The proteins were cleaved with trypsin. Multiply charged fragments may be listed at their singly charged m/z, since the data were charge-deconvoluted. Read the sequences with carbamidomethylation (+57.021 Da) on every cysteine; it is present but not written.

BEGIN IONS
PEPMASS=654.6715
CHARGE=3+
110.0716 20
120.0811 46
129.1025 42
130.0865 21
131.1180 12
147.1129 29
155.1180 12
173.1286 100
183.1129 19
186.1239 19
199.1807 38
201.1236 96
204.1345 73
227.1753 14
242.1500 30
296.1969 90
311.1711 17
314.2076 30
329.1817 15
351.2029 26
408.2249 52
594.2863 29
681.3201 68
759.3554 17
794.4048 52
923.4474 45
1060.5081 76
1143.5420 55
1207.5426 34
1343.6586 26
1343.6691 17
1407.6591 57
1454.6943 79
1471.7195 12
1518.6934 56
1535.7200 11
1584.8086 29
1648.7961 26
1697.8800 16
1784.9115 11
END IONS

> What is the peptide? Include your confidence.
LSLLQSIM[Oxidation]HEISGEGFGK
Match confidence: 99%
Other candidates: none found

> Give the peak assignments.
a2 at 173.1286 | b2 at 201.1236 | b3-H2O at 296.1969 | y10 at 1060.5081 | y2 at 204.1345 | y7 at 681.3201 | y13 at 1407.6591 | y14-NH3 at 1518.6934 | y11-CH4SO at 1143.5420 | y4 at 408.2249 | y8 at 794.4048 | F immonium at 120.0811 | y9 at 923.4474 | y1-H2O at 129.1025 | int(LL-CO) at 199.1807 | y11 at 1207.5426 | int(LQ) at 242.1500 | b3 at 314.2076 | y6 at 594.2863 | y15-CH4SO at 1584.8086 | y1 at 147.1129 | y15 at 1648.7961 | y13-CH4SO at 1343.6586 | y3 at 351.2029 | y1-NH3 at 130.0865 | H immonium at 110.0716 | b2-H2O at 183.1129 | y2-H2O at 186.1239 | y14-H2O²⁺ at 759.3554 | int(LQS-H2O) at 311.1711 | y16-CH4SO at 1697.8800 | int(LQS) at 329.1817 | int(LL) at 227.1753 | y14-CH4SO at 1471.7195 | y14 at 1535.7200 | y17-CH4SO at 1784.9115